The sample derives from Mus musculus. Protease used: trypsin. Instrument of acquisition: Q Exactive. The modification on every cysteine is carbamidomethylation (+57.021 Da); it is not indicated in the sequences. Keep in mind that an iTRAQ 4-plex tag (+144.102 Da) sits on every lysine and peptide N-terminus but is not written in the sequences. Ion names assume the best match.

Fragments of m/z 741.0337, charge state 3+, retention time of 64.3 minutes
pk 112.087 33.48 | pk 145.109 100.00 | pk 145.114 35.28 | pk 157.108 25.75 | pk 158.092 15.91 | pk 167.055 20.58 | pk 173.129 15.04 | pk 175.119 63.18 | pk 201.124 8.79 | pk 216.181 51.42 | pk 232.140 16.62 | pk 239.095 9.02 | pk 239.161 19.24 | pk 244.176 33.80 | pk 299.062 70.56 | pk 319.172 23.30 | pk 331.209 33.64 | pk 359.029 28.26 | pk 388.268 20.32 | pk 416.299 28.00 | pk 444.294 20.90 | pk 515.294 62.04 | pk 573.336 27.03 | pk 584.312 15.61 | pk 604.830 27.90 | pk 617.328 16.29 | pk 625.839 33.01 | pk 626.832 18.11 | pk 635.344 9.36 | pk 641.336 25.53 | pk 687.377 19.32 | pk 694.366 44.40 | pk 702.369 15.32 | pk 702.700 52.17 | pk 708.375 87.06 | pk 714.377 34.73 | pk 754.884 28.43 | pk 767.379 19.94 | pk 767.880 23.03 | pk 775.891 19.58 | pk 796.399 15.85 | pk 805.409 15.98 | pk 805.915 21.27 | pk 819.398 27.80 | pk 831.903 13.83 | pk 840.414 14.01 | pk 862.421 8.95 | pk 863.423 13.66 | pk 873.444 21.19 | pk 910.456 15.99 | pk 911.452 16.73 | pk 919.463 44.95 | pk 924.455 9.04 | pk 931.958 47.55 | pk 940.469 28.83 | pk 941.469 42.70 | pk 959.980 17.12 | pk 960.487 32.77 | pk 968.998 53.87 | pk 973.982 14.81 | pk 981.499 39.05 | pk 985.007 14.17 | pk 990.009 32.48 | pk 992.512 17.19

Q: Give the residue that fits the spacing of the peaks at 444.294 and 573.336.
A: Subtraction gives 129.042, which matches the residue mass of glutamate (E) (129.043).

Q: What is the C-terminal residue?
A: Arginine, R.

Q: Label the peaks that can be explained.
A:
y1 +R 175.119
y2 +G 232.140
y3 +S 319.172
y5 +PV 515.294
b1 +V 244.176
b2 +S 331.209
b3 +L 444.294
b4 +E 573.336
b5 +N 687.377
b7 +GE 873.444
y1-H2O 157.108
y1-NH3 158.092
y6-H3PO4 584.312
y7-H3PO4 641.336
y12-H3PO4++ 625.839
y15-H3PO4++ 775.891
y16-H3PO4++ 840.414
y18-H3PO4++ 940.469
a1 216.181
a3 416.299
prec-H3PO4+++ 708.375
imm R-NH3 112.087
intact tag 145.109

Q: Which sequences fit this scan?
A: {"VSLENGEAPRERGS(+79.97)PVSGR": "99%"}

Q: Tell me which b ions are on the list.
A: b1, b2, b3, b4, b5 and b7.